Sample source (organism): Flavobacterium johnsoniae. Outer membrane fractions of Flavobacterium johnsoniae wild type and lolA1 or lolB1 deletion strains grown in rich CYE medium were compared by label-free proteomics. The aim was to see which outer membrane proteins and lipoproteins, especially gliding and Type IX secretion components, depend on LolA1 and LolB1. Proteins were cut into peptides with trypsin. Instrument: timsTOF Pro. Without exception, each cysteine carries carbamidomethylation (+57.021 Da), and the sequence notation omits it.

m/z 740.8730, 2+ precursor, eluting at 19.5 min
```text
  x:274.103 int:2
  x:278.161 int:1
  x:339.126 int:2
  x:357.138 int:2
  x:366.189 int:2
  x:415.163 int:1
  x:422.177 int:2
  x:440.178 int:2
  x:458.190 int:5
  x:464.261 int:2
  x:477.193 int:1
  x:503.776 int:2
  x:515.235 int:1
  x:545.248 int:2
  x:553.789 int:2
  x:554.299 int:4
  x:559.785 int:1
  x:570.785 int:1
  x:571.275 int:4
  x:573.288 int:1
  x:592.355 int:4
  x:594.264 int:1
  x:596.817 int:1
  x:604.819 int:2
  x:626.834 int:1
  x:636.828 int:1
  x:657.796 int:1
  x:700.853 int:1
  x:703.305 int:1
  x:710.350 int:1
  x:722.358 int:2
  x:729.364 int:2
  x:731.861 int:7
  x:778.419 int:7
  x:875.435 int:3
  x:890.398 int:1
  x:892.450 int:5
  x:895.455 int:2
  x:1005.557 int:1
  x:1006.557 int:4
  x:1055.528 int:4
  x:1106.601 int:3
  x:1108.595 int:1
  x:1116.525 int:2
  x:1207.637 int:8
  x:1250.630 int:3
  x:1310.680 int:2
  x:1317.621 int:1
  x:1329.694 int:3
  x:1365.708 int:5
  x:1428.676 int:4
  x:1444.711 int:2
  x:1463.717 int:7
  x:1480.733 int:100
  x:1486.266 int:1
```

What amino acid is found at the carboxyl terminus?
K (lysine).

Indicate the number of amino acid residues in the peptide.
The peptide has 14 residues.

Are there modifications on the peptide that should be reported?
None to report.

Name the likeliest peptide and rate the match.
* DGTTTLNGEKVSMK (prob. 0.99)

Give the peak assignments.
b3	274.103
b4-H2O	357.138
b5-H2O	458.190
y4	464.261
y10++	553.789
b6-H2O	571.275
y5	592.355
p-H2O++	731.861
y7	778.419
y8-NH3	875.435
y8	892.450
y9	1005.557
y10	1106.601
y11	1207.637
b13-NH3	1317.621
y13	1365.708
p	1480.733

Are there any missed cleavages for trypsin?
missed=1; after K10.